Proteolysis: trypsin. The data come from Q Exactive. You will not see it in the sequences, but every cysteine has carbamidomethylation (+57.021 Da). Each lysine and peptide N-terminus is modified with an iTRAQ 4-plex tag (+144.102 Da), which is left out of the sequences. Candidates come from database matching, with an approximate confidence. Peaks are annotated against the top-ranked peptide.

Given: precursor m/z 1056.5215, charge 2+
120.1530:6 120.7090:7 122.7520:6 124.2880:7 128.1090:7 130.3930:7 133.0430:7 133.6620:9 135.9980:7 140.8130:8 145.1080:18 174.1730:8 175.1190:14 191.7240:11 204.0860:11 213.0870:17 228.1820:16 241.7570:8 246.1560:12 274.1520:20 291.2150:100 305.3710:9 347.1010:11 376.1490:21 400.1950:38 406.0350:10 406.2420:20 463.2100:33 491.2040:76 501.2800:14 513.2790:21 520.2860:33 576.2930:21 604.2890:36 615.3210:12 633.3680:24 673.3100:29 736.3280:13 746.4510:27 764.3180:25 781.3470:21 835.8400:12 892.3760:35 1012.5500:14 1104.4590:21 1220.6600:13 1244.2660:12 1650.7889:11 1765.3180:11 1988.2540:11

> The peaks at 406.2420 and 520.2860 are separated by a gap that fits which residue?
That is a gap of 114.0440, so it matches asparagine (N) (residue mass 114.0429).

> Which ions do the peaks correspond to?
133.0430 (imm(C(cam))), 145.1080 (whole tag), 213.0870 (internal-PD), 246.1560 (a1), 274.1520 (b1), 291.2150 (y1), 376.1490 (internal-PDY), 406.2420 (y2), 463.2100 (a3), 491.2040 (b3), 520.2860 (y3), 576.2930 (a4), 604.2890 (b4), 633.3680 (y4), 736.3280 (a5), 746.4510 (y5), 764.3180 (b5), 892.3760 (b6), 1104.4590 (b8), 1220.6600 (y9)

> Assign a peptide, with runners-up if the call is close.
#1 EGCICQPDYVLLNDK | very strong, 99%

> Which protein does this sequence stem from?
Zonadhesin (Zan, O88799), residues 2377 to 2391; it is shared, with other genes numbering 1.

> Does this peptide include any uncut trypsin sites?
None present.